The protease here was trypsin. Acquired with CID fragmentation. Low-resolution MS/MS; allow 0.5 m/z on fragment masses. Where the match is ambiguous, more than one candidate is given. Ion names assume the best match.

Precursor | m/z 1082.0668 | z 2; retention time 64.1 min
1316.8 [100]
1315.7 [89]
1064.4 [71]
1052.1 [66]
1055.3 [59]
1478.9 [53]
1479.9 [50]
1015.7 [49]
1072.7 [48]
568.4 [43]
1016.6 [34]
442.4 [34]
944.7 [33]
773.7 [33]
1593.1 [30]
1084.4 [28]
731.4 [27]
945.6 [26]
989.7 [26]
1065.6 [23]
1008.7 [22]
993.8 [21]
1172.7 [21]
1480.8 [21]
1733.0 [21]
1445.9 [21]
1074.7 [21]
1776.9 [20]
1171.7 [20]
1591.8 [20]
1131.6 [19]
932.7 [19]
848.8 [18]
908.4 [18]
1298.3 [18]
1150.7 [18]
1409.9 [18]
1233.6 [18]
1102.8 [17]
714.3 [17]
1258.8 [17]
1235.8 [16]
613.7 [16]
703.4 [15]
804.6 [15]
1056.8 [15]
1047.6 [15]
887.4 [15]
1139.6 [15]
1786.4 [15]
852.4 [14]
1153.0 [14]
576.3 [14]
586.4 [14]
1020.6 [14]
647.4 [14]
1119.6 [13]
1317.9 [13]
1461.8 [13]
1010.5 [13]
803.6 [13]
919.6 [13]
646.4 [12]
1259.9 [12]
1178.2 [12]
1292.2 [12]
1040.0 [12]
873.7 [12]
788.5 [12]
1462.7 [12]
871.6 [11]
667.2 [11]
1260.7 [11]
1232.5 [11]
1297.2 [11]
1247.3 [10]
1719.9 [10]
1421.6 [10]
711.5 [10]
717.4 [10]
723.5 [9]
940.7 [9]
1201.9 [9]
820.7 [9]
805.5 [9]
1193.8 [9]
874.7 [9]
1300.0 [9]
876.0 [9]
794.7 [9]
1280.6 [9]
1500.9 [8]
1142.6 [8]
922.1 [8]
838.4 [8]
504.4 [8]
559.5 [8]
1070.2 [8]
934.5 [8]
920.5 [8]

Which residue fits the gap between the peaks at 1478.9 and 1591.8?
The gap is 112.9, which matches leucine or isoleucine (L/I), residue mass 113.1.

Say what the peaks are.
y4-H2O 442.4; y6 646.4; y8 873.7; y9 944.7; y9 iso1 945.6; y10 1015.7; y10 iso1 1016.6; y11 1072.7; b11-NH3 1074.7; y12 1171.7; y13 1258.8; y13 iso1 1259.9; y14 1315.7; y15-NH3 1461.8; y15-NH3 iso1 1462.7; y15 1478.9; y15 iso1 1479.9; b16-NH3 1500.9; y16 1591.8; y17 1719.9; y18 1776.9

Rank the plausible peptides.
VSVTGQLYGSVGAAQVADELAK
Match confidence: almost certain, 99%
Runners-up: nothing close

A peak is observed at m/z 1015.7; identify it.
m/z 1015.7, ion y10, the last 10 residues (AAQVADELAK), charge 1+.

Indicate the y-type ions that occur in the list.
y6, y8, y9, y10, y11, y12, y13, y14, y15, y16, y17 and y18.

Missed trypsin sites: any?
The peptide contains none.

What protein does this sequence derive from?
Large ribosomal subunit protein bL9 (rplI, A0A1M7NTM6, Xylanibacter ruminicola), residues 83 to 104.